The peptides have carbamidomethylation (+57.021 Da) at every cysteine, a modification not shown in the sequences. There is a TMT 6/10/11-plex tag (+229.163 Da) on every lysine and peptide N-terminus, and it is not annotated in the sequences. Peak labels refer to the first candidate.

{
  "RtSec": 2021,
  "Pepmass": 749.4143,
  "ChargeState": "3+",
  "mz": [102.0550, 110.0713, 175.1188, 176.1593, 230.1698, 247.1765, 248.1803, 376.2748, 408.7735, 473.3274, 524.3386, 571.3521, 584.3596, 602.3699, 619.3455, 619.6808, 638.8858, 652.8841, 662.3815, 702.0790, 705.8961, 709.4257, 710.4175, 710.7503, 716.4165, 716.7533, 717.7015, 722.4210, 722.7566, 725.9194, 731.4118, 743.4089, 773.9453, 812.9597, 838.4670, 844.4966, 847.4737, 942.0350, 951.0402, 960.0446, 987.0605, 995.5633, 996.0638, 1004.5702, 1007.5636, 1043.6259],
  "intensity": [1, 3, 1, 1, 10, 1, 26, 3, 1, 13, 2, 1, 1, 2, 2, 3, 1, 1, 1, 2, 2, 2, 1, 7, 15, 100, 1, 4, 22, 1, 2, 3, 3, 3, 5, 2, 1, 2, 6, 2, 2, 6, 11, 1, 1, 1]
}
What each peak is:
y1+ 376.2748
y2+ 473.3274
y3+ 602.3699
y5+ 844.4966
b5+ 731.4118
y3-H2O+ 584.3596
p-H2O+++ 743.4089
Imm-E 102.0550
whole tag 230.1698
Shortlist:
1) VTAETCRGGQLLEEPK (90%)
Monoisotopic mass: 2245.2142 Da | Mass error: +3.1 ppm | Intensity explained: 14% | Protein: Netrin receptor UNC5D isoform X1 (unc5db, A0ACD6B7W6) | Protein positions: 719-734 | Observed mass: 2245.221 Da | Stretches of unproven order: V1-T5, C6-L11, L12-E13

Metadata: Species sampled: Danio rerio. Recorded for this sample: material: liver; extract: IMAC phosphopeptide enrichment; tmt mix: wild type and elovl6 knockout livers. Proteins were proteolysed with trypsin. Run on Q Exactive Plus, fragmented with HCD.